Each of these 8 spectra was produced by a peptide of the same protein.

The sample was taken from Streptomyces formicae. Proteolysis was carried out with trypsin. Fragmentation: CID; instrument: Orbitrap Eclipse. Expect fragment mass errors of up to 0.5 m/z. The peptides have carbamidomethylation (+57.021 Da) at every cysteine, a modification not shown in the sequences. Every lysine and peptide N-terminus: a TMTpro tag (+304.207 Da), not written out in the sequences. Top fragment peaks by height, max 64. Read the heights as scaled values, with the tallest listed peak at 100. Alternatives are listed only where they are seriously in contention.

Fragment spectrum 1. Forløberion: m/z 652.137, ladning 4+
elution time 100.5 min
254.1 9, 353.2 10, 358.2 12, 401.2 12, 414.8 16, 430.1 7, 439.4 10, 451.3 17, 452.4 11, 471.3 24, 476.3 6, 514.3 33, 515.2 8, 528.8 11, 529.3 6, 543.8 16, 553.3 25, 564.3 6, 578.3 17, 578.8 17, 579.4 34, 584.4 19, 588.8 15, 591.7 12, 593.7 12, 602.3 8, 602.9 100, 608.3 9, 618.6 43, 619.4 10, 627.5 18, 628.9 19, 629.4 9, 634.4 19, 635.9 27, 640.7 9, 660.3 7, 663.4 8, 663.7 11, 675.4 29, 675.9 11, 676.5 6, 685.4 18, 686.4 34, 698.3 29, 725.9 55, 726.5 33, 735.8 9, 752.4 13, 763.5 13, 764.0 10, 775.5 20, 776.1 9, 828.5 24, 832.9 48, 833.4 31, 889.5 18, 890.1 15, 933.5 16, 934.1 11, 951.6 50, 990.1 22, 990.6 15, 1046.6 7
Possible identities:
#1 LAEPLLDVTIRPGDALLLEPR - 0.99
Marked peaks: 254.1 y2-H2O, 401.2 y3, 471.3 b2-H2O or b6^2, 514.3 y4, 515.2 y4+i, 618.6 b3 or y11^2, 627.5 y5, 663.7 y18^3, 675.4 y12^2, 685.4 b10^2, 725.9 y13^2, 763.5 b11^2, 775.5 y14^2, 828.5 b5, 832.9 y15^2, 933.5 b15^2, 990.1 b16^2, 1046.6 b17^2

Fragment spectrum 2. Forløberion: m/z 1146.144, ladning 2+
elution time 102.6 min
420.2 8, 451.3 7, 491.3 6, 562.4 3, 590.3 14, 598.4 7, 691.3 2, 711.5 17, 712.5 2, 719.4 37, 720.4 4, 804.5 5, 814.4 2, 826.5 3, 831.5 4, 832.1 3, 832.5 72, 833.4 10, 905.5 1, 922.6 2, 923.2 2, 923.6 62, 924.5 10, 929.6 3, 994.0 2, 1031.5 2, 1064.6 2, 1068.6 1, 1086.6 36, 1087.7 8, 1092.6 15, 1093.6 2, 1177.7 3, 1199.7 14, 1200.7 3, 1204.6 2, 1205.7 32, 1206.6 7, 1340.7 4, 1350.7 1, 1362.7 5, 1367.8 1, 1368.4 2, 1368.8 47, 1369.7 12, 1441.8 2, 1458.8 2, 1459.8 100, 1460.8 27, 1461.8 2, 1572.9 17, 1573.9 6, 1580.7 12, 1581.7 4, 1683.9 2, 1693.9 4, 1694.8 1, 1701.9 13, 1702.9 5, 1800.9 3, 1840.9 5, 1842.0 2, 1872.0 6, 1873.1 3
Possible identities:
#1 DAVELPYLYPDLFK - 0.99
Marked peaks: 420.2 b1, 451.3 y1, 491.3 b2, 562.4 a3, 590.3 b3, 598.4 y2, 691.3 a4, 711.5 y3, 712.5 y3+i, 719.4 b4, 720.4 b4+i, 804.5 a5, 814.4 b5-H2O, 826.5 y4, 832.5 b5, 833.4 b5+i, 905.5 y5-H2O, 923.6 y5, 924.5 y5+i, 929.6 b6, 1068.6 y6-H2O, 1086.6 y6, 1087.7 y6+i, 1092.6 b7, 1093.6 b7+i, 1177.7 a8, 1199.7 y7, 1200.7 y7+i, 1205.7 b8, 1206.6 b8+i, 1340.7 a9, 1350.7 b9-H2O, 1362.7 y8, 1368.8 b9, 1369.7 b9+i, 1441.8 y9-H2O, 1459.8 y9, 1460.8 y9+i, 1572.9 y10, 1573.9 y10+i, 1580.7 b11, 1581.7 b11+i, 1683.9 y11-H2O, 1693.9 b12, 1694.8 b12+i, 1701.9 y11, 1702.9 y11+i, 1800.9 y12, 1840.9 b13, 1842.0 b13+i, 1872.0 y13, 1873.1 y13+i

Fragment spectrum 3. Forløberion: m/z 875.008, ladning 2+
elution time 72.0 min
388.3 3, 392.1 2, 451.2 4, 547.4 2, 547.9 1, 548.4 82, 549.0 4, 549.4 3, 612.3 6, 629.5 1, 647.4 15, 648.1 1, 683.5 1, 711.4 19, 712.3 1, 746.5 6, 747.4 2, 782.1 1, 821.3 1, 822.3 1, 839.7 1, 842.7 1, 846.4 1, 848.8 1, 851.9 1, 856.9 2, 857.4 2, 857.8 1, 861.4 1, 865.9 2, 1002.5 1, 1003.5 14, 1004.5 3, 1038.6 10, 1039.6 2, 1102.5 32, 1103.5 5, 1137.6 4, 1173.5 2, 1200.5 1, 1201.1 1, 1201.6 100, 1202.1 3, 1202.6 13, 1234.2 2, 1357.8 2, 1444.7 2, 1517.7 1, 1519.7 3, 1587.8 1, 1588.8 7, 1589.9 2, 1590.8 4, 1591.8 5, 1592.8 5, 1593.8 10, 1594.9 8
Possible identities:
#1 SGYVYEVVPK - 0.99
Marked peaks: 451.2 y1, 548.4 y2, 612.3 b3, 647.4 y3, 711.4 b4, 712.3 b4+i, 746.5 y4, 747.4 y4+i, 865.9 p-H2O^2, 1003.5 b6, 1004.5 b6+i, 1038.6 y6, 1039.6 y6+i, 1102.5 b7, 1103.5 b7+i, 1137.6 y7, 1201.6 b8, 1357.8 y9

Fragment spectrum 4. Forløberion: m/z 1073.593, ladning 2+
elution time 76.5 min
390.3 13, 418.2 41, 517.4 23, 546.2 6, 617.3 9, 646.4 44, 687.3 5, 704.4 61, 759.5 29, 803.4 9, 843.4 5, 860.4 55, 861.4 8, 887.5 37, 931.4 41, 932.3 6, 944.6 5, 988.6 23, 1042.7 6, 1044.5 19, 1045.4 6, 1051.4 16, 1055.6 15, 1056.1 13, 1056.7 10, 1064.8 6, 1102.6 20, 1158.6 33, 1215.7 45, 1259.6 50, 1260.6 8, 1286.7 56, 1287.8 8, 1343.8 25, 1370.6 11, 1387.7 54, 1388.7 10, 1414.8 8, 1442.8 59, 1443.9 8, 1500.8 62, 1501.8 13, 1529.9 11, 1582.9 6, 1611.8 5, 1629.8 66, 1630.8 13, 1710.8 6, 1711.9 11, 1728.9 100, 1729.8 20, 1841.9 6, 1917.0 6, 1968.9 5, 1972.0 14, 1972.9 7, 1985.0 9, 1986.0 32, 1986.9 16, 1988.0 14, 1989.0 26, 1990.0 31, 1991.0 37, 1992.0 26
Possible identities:
#1 IVELQTNLAGVSAQNER - 0.99
Marked peaks: 390.3 a1, 418.2 y3 or b1, 517.4 b2, 546.2 y4, 617.3 y5, 646.4 b3, 687.3 y6-NH3, 704.4 y6, 759.5 b4, 803.4 y7, 843.4 y8-NH3, 860.4 y8, 861.4 y8+i, 887.5 b5, 931.4 y9, 932.3 y9+i, 988.6 b6, 1044.5 y10, 1045.4 y10+i, 1064.8 p-H2O^2, 1102.6 b7, 1158.6 y11, 1215.7 b8, 1259.6 y12, 1260.6 y12+i, 1286.7 b9, 1287.8 b9+i, 1343.8 b10, 1370.6 y13-NH3, 1387.7 y13, 1388.7 y13+i, 1414.8 a11, 1442.8 b11, 1443.9 b11+i, 1500.8 y14, 1501.8 y14+i, 1529.9 b12, 1582.9 b13-H2O, 1611.8 y15-H2O, 1629.8 y15, 1630.8 y15+i, 1710.8 y16-H2O, 1711.9 y16-NH3 or b14-NH3, 1728.9 y16, 1729.8 y16+i, 1972.0 b16, 1972.9 b16+i

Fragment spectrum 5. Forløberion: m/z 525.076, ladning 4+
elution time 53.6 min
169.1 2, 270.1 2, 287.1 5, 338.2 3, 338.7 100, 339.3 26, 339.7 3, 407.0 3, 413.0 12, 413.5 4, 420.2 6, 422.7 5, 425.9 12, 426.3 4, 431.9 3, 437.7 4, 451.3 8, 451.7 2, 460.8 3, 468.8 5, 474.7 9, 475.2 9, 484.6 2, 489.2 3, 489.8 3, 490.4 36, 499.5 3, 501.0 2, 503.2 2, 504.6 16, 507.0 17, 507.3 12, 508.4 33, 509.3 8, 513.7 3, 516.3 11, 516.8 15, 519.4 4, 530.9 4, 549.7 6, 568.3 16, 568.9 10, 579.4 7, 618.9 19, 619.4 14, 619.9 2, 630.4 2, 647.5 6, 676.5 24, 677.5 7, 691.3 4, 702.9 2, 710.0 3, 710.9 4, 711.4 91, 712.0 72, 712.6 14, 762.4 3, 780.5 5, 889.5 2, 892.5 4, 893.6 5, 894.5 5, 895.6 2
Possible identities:
#1 KVAEVTGQPAGK - 0.99
Marked peaks: 338.7 y4^2, 451.3 y1, 490.4 y2-H2O, 508.4 y2, 509.3 y2+i, 568.3 b5^2, 579.4 y3, 618.9 b6^2, 647.5 b7^2, 676.5 y4, 677.5 y4+i, 711.4 b8^2

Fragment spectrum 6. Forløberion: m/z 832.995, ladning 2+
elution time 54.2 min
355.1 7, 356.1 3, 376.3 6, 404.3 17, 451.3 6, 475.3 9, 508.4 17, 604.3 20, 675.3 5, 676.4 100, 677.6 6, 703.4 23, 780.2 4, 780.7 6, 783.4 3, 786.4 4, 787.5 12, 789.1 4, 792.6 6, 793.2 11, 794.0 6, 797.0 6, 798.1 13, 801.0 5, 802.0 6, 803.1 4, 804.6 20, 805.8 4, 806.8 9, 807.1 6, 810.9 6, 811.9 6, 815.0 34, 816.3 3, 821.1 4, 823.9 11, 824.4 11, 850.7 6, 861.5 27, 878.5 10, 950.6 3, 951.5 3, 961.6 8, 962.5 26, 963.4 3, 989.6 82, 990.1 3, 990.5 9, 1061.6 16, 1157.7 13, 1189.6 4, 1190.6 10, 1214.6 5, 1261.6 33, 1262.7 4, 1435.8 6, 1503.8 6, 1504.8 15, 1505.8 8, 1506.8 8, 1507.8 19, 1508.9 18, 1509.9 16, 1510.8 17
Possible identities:
#1 VAEVTGQPAGK - 0.99
Marked peaks: 376.3 a1, 404.3 b1, 451.3 y1, 475.3 b2, 508.4 y2, 604.3 b3, 675.3 a4, 676.4 y4, 677.6 y4+i, 703.4 b4, 787.5 y5-NH3, 804.6 y5, 823.9 p-H2O^2, 861.5 y6 or b6, 961.6 a7, 962.5 y7, 963.4 y7+i, 989.6 b7, 1061.6 y8, 1157.7 b9, 1190.6 y9, 1214.6 b10, 1261.6 y10, 1262.7 y10+i

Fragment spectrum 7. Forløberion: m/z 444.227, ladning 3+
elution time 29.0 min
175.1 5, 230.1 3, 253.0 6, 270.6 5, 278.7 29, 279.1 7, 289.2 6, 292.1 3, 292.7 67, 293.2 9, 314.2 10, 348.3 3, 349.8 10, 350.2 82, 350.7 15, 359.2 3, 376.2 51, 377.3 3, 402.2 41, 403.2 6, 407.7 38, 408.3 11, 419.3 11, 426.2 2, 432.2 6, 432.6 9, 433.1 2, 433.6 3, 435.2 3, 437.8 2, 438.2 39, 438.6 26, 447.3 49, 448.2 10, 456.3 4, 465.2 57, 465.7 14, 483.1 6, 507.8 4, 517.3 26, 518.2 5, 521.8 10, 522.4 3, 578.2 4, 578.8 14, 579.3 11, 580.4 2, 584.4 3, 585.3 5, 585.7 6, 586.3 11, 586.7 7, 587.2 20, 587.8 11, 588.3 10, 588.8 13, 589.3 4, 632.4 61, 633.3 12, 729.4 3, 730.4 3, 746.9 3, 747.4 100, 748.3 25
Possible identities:
#1 AAHDDDINR - 0.99
Marked peaks: 175.1 y1, 289.2 y2, 292.7 b3^2, 348.3 a1, 350.2 b4^2, 376.2 b1, 377.3 b1+i, 402.2 y3, 403.2 y3+i, 407.7 b5^2, 419.3 a2, 438.2 p-H2O^3, 447.3 b2, 448.2 b2+i, 465.2 b6^2, 517.3 y4, 518.2 y4+i, 521.8 b7^2, 578.8 b8^2, 584.4 b3, 632.4 y5, 633.3 y5+i, 729.4 y6-H2O, 747.4 y6, 748.3 y6+i

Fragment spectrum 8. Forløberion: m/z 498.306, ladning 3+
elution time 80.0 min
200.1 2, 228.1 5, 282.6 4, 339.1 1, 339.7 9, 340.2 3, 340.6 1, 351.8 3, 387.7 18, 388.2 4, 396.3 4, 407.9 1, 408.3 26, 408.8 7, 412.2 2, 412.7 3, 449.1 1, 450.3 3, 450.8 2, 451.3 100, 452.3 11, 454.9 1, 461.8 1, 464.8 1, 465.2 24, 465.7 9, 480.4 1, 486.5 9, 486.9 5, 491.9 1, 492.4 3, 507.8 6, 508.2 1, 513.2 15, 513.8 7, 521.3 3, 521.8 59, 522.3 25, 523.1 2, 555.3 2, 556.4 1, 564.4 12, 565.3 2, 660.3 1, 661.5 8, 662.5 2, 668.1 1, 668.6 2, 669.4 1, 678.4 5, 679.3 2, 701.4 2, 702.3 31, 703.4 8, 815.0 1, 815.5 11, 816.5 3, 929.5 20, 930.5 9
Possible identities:
#1 SYFLNIK - 0.99
Marked peaks: 282.6 y2^2, 339.7 y3^2, 387.7 y4-NH3^2 or y4-H2O^2, 396.3 y4^2, 408.3 b4^2, 451.3 y1, 452.3 y1+i, 465.2 b5^2, 492.4 p-H2O^3, 521.8 b6^2, 555.3 b2, 564.4 y2, 565.3 y2+i, 661.5 y3-NH3, 662.5 y3-NH3+i, 678.4 y3, 679.3 y3+i, 702.3 b3, 703.4 b3+i, 815.5 b4, 816.5 b4+i, 929.5 b5, 930.5 b5+i

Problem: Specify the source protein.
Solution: AAA ATPase forming ring-shaped complexes (arc, A0A291Q4L0).

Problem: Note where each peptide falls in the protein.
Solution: AAHDDDINR (2-10), IVELQTNLAGVSAQNER (53-69), LAEPLLDVTIRPGDALLLEPR (185-205), SGYVYEVVPK (206-215), DAVELPYLYPDLFK (246-259), KVAEVTGQPAGK (293-304), VAEVTGQPAGK (294-304), SYFLNIK (305-311).

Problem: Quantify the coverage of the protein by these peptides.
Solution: 15% (90 of 588 residues).